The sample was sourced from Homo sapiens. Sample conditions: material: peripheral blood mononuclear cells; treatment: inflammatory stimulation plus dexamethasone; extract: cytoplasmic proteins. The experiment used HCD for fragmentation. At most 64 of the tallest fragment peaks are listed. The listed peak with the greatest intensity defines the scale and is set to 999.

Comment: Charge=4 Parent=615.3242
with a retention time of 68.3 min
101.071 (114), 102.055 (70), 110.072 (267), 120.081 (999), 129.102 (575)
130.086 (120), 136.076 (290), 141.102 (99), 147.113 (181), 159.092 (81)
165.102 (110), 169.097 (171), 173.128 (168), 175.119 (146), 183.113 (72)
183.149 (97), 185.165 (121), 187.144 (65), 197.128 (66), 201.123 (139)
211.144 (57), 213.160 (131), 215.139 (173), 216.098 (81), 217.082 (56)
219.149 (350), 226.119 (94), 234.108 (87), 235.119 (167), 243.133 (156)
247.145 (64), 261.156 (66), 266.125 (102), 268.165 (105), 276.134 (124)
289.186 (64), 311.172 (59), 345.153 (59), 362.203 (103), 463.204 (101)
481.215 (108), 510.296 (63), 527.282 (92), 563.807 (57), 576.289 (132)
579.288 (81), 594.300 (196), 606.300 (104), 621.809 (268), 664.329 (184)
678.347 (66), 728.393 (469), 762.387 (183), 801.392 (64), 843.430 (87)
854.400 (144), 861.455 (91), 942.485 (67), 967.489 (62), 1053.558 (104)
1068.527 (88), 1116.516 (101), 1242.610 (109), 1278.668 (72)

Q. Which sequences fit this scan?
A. HQQSIPAVLEIPSKEHPYDAAK, probability 99%

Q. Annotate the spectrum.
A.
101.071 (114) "immonium Q", 102.055 (70) "immonium E", 110.072 (267) "immonium H", 120.081 (999) "unassigned", 129.102 (575) "y1-H2O"
130.086 (120) "y1-NH3", 136.076 (290) "immonium Y", 141.102 (99) "unassigned", 147.113 (181) "y1", 159.092 (81) "unassigned"
165.102 (110) "unassigned", 169.097 (171) "unassigned", 173.128 (168) "unassigned", 175.119 (146) "unassigned", 183.113 (72) "unassigned"
183.149 (97) "unassigned", 185.165 (121) "unassigned", 187.144 (65) "unassigned", 197.128 (66) "unassigned", 201.123 (139) "y2-NH3"
211.144 (57) "unassigned", 213.160 (131) "unassigned", 215.139 (173) "unassigned", 216.098 (81) "unassigned", 217.082 (56) "unassigned"
219.149 (350) "unassigned", 226.119 (94) "unassigned", 234.108 (87) "unassigned", 235.119 (167) "unassigned", 243.133 (156) "unassigned"
247.145 (64) "unassigned", 261.156 (66) "unassigned", 266.125 (102) "b2", 268.165 (105) "internal-PAV", 276.134 (124) "unassigned"
289.186 (64) "y3", 311.172 (59) "unassigned", 345.153 (59) "unassigned", 362.203 (103) "unassigned", 463.204 (101) "b4-H2O"
481.215 (108) "b4", 510.296 (63) "internal-PAVLE", 527.282 (92) "unassigned", 563.807 (57) "unassigned", 576.289 (132) "b5-H2O"
579.288 (81) "internal-PSKEH", 594.300 (196) "b5", 606.300 (104) "unassigned", 621.809 (268) "y11++", 664.329 (184) "y6"
678.347 (66) "y12++", 728.393 (469) "unassigned", 762.387 (183) "b7", 801.392 (64) "y7", 843.430 (87) "unassigned"
854.400 (144) "unassigned", 861.455 (91) "b8", 942.485 (67) "unassigned", 967.489 (62) "unassigned", 1053.558 (104) "unassigned"
1068.527 (88) "unassigned", 1116.516 (101) "unassigned", 1242.610 (109) "y11", 1278.668 (72) "unassigned"

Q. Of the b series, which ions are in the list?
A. b2, b4, b5, b7 and b8.

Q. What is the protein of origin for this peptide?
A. V-type proton ATPase subunit F (ATP6V1F, Q16864), residues 81 to 102.

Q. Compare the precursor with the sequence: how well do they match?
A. Calculation gives m/z 615.3236, hence an error of +1.0 ppm.